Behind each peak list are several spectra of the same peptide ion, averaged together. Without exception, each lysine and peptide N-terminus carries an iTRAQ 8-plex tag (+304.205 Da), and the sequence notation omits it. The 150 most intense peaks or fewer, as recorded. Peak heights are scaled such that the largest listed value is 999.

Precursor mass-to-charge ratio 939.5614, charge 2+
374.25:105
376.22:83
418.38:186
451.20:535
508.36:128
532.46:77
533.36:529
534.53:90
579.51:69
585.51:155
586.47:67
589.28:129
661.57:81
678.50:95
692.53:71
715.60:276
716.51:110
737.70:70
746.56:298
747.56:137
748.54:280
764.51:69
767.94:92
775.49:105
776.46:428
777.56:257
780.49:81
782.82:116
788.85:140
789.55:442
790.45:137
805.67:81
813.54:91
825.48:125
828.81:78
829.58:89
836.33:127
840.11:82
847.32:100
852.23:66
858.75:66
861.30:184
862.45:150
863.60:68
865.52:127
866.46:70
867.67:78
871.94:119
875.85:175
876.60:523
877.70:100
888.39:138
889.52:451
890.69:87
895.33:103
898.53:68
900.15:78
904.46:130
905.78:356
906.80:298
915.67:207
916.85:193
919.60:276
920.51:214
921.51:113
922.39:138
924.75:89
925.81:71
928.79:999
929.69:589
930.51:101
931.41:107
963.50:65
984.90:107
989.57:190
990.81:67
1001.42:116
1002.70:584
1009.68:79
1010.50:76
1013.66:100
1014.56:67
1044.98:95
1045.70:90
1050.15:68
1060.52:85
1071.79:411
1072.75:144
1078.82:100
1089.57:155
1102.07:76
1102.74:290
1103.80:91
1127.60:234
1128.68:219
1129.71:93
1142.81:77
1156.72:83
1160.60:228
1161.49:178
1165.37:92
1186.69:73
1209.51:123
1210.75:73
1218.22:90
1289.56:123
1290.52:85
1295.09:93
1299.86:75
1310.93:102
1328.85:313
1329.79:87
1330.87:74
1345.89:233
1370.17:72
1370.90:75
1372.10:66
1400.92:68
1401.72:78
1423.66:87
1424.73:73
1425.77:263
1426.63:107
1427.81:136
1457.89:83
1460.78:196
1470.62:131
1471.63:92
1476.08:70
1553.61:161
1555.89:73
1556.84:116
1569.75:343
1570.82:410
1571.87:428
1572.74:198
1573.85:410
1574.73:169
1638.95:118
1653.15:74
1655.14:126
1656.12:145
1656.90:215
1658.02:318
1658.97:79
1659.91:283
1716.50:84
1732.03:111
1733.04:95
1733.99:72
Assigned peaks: 451.20 -> y1, 508.36 -> y2, 579.51 -> y3, 692.53 -> y4, 789.55 -> y5, 876.60 -> y6, 989.57 -> y7, 1102.74 -> y8, 1345.89 -> y10, 1460.78 -> y11, 418.38 -> b1, 533.36 -> b2, 776.46 -> b4, 889.52 -> b5, 1002.70 -> b6, 1089.57 -> b7, 1186.69 -> b8, 1299.86 -> b9, 1370.90 -> b10, 1427.81 -> b11, 1328.85 -> y10-NH3, 748.54 -> a4, 534.53 -> b2 iso1, 777.56 -> b4 iso1, 790.45 -> y5 iso1, 877.70 -> y6 iso1, 890.69 -> b5 iso1, 1103.80 -> y8 iso1, 1329.79 -> y10-NH3 iso1, 1372.10 -> b10 iso1
Match: LDQDILSPLAGK
Confidence in the match: near certain
Formula: C70[13C]14H144N20[15N]2O25 | Bonds covered: 10 of 11 | Stretches of unproven order: Q3-D4

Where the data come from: This one is from Arabidopsis thaliana. Fragmentation was done with CID. MS2 resolution: low (0.5 m/z tolerance).